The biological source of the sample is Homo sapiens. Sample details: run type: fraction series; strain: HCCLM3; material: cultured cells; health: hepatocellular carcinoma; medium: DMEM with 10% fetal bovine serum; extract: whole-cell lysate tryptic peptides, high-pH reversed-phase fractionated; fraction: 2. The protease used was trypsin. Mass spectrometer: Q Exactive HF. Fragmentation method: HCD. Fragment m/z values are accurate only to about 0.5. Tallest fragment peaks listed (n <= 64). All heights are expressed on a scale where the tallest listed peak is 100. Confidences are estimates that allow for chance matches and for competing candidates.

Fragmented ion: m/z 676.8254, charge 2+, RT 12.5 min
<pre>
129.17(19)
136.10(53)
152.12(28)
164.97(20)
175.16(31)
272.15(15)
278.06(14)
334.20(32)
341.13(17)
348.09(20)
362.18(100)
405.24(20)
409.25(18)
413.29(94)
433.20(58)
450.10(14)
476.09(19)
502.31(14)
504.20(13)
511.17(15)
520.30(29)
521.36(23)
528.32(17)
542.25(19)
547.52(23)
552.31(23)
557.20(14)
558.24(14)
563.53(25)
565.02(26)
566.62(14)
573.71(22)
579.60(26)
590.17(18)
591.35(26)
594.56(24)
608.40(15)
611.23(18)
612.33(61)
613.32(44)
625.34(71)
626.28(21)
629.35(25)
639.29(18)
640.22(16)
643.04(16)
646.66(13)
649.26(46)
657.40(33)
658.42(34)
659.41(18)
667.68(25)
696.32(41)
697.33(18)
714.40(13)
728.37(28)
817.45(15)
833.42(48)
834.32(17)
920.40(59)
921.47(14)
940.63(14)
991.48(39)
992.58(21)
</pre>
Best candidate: [Gln->pyro-Glu]-QLHASHAPDHTR (prob. 0.99)
Modifications: cyclisation to pyroglutamate on the N-terminus
Calculated monoisotopic mass: 1351.6381 Da
Precursor mass error: -1.4 ppm
Matched intensity: 50%
Bond coverage: 9 of 11
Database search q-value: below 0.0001
Observed mass: 1351.636 Da
Stretches of unproven order: Q1-L2, H10-T11
Fragment assignments:
mz,ion
175.16,y1
413.29,y3
528.32,y4
625.34,y5
696.32,y6
833.42,y7
920.40,y8
991.48,y9
565.02,y10²⁺
362.18,b3
433.20,b4
520.30,b5
657.40,b6
728.37,b7
502.31,b5-H2O
639.29,b6-H2O
334.20,a3
405.24,a4
629.35,a6
626.28,y5 M+1
697.33,y6 M+1
834.32,y7 M+1
921.47,y8 M+1
992.58,y9 M+1